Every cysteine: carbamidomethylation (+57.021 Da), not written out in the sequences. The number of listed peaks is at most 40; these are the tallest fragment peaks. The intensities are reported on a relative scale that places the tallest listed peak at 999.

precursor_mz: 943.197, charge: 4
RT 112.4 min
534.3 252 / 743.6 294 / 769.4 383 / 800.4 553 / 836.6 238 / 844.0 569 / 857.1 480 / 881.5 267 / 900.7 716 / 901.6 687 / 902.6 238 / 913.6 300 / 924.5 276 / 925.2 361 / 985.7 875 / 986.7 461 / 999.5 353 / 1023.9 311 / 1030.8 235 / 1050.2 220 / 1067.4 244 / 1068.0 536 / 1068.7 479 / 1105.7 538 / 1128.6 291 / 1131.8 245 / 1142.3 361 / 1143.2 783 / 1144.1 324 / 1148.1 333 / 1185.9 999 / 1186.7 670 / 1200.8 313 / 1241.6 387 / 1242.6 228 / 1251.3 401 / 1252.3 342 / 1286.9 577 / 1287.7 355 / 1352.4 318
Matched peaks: 534.3 [b10^2], 743.6 [b14^2], 769.4 [y7], 836.6 [b15^2], 844.0 [b22^3], 881.5 [b23^3], 913.6 [b9-17], 924.5 [b24^3], 985.7 [y17^2], 999.5 [y9], 1050.2 [y18^2], 1128.6 [y10], 1143.2 [y19^2], 1148.1 [y30^3], 1185.9 [y31^3], 1200.8 [y20^2], 1241.6 [y11], 1242.6 [y11 13C], 1251.3 [y21^2], 1286.9 [y22^2], 1352.4 [y23^2]
Likeliest peptide: SKLQLGGVFHMATDWEPYAEHMLEVMSSIDGYK (99%)
Chemical formula: C169H253N41O51S3 | Calculated monoisotopic mass: 3768.7626 Da | Bond coverage: 13 of 32 | Observed mass: 3768.759 Da

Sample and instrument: Proteins were digested with trypsin. Instrument and fragmentation method: LTQ Orbitrap Elite, CID. Fragments were measured at unit resolution, so match them within 0.5 m/z.